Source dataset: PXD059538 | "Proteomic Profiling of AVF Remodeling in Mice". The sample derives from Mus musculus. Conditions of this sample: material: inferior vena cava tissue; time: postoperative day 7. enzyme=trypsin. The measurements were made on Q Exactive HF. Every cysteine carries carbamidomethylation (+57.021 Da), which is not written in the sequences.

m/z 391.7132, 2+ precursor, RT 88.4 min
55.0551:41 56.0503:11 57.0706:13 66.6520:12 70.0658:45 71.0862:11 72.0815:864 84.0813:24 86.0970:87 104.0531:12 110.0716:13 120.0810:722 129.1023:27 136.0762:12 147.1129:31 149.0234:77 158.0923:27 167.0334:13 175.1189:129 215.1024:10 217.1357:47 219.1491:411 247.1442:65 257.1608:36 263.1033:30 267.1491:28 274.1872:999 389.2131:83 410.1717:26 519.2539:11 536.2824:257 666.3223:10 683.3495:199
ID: VFGQGFK
Confidence: 80%
Other contenders: none
Assignments: y1 +K = 147.1129, y5 = 536.2824, y6 +F = 683.3495, b2 +VF = 247.1442, y1-H2O = 129.1023, y5-NH3 = 519.2539, y6-NH3 = 666.3223, a2 = 219.1491, immonium V = 72.0815, immonium K-NH3 = 84.0813, immonium F = 120.0810